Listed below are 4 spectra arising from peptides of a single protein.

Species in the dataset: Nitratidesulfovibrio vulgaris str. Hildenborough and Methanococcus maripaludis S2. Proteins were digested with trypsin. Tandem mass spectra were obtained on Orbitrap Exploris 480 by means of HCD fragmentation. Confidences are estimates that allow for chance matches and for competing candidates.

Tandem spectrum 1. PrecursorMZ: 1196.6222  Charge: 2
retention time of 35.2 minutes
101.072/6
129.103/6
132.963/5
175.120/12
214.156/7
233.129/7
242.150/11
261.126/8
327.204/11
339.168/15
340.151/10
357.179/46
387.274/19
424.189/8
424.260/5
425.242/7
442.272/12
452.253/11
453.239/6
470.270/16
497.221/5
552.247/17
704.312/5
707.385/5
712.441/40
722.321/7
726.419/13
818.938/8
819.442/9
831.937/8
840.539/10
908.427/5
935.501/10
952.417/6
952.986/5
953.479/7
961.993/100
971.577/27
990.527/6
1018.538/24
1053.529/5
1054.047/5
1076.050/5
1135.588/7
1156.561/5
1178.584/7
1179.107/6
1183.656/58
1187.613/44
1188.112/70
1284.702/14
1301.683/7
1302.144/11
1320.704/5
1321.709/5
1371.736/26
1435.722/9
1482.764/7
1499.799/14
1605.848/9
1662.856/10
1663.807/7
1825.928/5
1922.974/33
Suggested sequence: QLDIPYYQSTPDMKPLDIVR [99%]
Ions assigned: a1 101.072 | y1 175.120 | a2 214.156 | internal PY-CO 233.129 | b2 242.150 | internal PY 261.126 | b3-H2O 339.168 | b3-NH3 340.151 | b3 357.179 | y3 387.274 | internal PYY 424.189 | a4 442.272 | b4-H2O 452.253 | b4-NH3 453.239 | b4 470.270 | internal PYYQ 552.247 | y6 712.441 | y14^2 831.937 | y7 840.539 | y16-H2O^2 952.986 | y16-NH3^2 953.479 | y16^2 961.993 | y8 971.577 | y17^2 1018.538 | y18^2 1076.050 | y10 1183.656 | prec-H2O^2 1187.613 | prec-NH3^2 1188.112 | y11 1284.702 | y12 1371.736 | y13-NH3 1482.764 | y13 1499.799 | y14 1662.856 | y15 1825.928 | y16 1922.974
Likely also present: VVQMAEGAGIDGQTVLDNTFVAR, 2+, precursor 1196.11. Ions: b3 327.204 | y6 707.385 | y8 935.501 | y12 1320.704 | y13 1435.722

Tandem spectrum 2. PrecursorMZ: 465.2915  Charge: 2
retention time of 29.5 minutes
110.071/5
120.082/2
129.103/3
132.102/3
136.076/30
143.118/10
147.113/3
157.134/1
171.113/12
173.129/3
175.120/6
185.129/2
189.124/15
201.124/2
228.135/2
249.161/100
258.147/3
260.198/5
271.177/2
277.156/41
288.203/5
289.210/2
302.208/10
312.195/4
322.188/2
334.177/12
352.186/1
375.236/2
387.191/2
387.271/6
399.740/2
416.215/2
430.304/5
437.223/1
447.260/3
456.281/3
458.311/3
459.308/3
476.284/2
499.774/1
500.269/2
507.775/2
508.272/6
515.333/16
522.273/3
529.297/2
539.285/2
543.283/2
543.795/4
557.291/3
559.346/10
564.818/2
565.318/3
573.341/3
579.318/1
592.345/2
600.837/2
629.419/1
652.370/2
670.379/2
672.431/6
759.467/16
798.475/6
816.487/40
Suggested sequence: LGSLEGILK [99%]
Ions assigned: y1-H2O 129.103 | a2 143.118 | y1 147.113 | b2 171.113 | b3 258.147 | y2 260.198 | internal GSLE 387.191 | y8-H2O^2 399.740 | y4 430.304 | prec-H2O^2 456.281 | b5 500.269 | a6 529.297 | b6-H2O 539.285 | b6 557.291 | y5 559.346 | b7-H2O 652.370 | b7 670.379 | y6 672.431 | y7 759.467 | y8-H2O 798.475 | y8 816.487
Likely also present: LAHSGKYDGIIALGAVIR, 4+, precursor 464.27. Ions: y1 175.120 | b2 185.129 | y2 288.203 | b3 322.188 | y3 387.271 | y4 458.311 | y5 515.333

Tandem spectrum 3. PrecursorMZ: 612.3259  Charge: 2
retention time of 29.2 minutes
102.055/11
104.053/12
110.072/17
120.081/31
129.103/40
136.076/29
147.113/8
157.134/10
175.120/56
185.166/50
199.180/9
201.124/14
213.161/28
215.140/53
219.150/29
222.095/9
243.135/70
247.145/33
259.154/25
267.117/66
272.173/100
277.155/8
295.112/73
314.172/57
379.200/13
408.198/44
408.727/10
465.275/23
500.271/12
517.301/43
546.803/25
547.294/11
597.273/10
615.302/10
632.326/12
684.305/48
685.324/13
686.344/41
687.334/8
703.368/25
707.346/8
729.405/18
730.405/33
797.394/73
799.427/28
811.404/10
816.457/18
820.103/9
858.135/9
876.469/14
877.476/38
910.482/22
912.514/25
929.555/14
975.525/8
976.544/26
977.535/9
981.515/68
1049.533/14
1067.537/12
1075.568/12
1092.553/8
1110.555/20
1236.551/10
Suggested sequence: IEAIISSMTMK [99%]
Ions assigned: immonium E 102.055 | immonium M 104.053 | y1-H2O 129.103 | y1 147.113 | a2 215.140 | b2 243.135 | b3 314.172 | y3 379.200 | y5 597.273 | y6 684.305 | y7 797.394 | y8 910.482 | y9 981.515 | y10-H2O 1092.553 | y10 1110.555
Likely also present: MYLIADWRR, 2+, precursor 612.32. Ions: y1 175.120 | b2 295.112 | b3 408.198 | y3 517.301 | y4 632.326 | y5 703.368 | b6 707.346 | b8 1049.533

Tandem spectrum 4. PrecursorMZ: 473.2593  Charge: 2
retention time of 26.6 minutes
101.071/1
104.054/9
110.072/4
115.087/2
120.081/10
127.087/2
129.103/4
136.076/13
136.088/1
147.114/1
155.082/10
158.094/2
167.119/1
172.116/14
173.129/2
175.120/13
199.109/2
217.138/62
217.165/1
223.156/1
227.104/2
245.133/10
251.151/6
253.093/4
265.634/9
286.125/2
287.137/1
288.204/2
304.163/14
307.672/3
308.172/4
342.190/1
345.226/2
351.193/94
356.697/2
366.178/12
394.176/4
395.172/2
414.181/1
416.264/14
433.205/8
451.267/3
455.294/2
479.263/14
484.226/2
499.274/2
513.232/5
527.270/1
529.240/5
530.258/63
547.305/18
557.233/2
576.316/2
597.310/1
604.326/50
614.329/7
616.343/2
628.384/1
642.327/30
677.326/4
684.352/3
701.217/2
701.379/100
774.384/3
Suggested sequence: MIPGMGALR [99%]
Ions assigned: immonium M 104.054 | internal PG-CO 127.087 | internal PG 155.082 | y1-NH3 158.094 | y1 175.120 | a2 217.138 | b2 245.133 | internal PGM 286.125 | y2 288.204 | y7^2 351.193 | internal PGMGA 414.181 | y4 416.264 | internal PGMGAL 527.270 | y5 547.305 | y6 604.326 | y7-NH3 684.352 | y7 701.379
Likely also present: LHDLYPFPEER, 3+, precursor 472.57. Ions: b2 251.151 | y2 304.163 | b3 366.178 | y3 433.205 | b4 479.263 | y4 530.258 | b5 642.327 | y5 677.326 | y6 774.384

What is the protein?
Signal recognition particle protein (ffh, Q72DT9, Nitratidesulfovibrio vulgaris).

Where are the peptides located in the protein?
QLDIPYYQSTPDMKPLDIVR (153-172), LGSLEGILK (342-350), MIPGMGALR (351-359), IEAIISSMTMK (375-385).

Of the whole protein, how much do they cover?
Sequence coverage is 10% (49 of 508 residues).